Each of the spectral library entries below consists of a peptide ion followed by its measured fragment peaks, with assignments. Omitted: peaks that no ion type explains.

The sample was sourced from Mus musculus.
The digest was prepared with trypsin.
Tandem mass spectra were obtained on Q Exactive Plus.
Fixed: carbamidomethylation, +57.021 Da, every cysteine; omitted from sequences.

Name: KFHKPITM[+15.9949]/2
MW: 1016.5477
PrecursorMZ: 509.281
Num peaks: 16
74.061 4 immonium T
84.081 100 immonium K-NH3
86.097 31 immonium L/I
101.108 5 a1
102.056 6 y1-CH4SO
110.072 20 immonium H
120.081 5 immonium F
166.053 22 y1
203.103 5 y2-CH4SO
267.102 28 y2
413.231 13 b3
459.228 4 y4-H2O
477.235 27 y4
541.329 14 b4
605.332 16 y5
742.389 18 y6
Conf.: firm